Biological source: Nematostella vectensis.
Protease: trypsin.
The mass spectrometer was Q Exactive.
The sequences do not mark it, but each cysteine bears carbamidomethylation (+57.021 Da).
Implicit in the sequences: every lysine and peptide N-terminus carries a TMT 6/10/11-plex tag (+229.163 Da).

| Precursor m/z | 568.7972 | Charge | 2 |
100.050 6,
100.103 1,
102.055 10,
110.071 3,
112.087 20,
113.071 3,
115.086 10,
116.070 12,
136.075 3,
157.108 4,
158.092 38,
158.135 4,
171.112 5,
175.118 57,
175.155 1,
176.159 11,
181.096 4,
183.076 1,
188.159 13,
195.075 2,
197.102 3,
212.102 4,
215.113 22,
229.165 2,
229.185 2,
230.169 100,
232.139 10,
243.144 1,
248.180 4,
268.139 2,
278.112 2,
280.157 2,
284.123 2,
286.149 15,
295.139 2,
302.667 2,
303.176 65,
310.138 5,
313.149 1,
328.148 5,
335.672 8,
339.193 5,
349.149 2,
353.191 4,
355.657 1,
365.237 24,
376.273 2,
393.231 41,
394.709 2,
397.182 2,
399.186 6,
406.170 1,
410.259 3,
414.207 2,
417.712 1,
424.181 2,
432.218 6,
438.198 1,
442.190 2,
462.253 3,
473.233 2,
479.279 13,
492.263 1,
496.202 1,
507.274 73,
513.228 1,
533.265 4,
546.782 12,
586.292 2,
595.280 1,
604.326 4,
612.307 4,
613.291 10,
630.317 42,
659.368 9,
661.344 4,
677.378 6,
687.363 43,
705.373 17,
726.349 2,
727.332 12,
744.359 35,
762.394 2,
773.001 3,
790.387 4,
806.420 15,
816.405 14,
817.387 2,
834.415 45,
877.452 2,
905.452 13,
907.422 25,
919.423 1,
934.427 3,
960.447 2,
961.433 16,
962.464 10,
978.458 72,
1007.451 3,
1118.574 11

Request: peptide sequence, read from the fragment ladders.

The neutral mass calculated from the precursor m/z 568.7972 and charge 2+ is 1135.580 Da.

y series, read from the C-terminus, beginning at water plus a proton (19.018):
y1 175.118: +156.100 = R
y2 232.139: +57.021 = G
y3 303.176: +71.037 = A
y4 432.218: +129.042 = E
y5 533.265: +101.047 = T
y6 630.317: +97.052 = P
y7 744.359: +114.042 = N
From the final y ion to the whole peptide (MH+): 392.23 = Y with the terminal +229.16

b ladder from the N-terminus, baseline proton = 1.007:
b1 393.231: +392.224 = Y with the terminal +229.16
b2 507.274: +114.043 = N
b3 604.326: +97.052 = P
b4 705.373: +101.047 = T
b5 834.415: +129.042 = E
b6 905.452: +71.037 = A
b7 962.464: +57.012 = G
From the last b ion to the whole peptide (MH+ - H2O): 156.11 = R

The matched peptide is YNPTEAGR, calculated mass 1135.582 Da.

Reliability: 0.99
Fragment matches: 175.118 y1+; 232.139 y2+; 303.176 y3+; 432.218 y4+; 533.265 y5+; 630.317 y6+; 744.359 y7+; 393.231 b1+; 507.274 b2+; 604.326 b3+; 705.373 b4+; 834.415 b5+; 905.452 b6+; 962.464 b7+; 157.108 y1-H2O+; 158.092 y1-NH3+; 215.113 y2-NH3+; 286.149 y3-NH3+; 414.207 y4-H2O+; 612.307 y6-H2O+; 613.291 y6-NH3+; 726.349 y7-H2O+; 727.332 y7-NH3+; 687.363 b4-H2O+; 816.405 b5-H2O+; 817.387 b5-NH3+; 365.237 a1+; 479.279 a2+; 677.378 a4+; 806.420 a5+; 877.452 a6+; 212.102 int NP; 295.139 int NPT-H2O; 310.138 int PTE-H2O; 313.149 int NPT; 328.148 int PTE; 399.186 int PTEA; 442.190 int NPTE; 102.055 imm. E; 112.087 imm. R-NH3; 136.075 imm. Y; 230.169 cleaved tag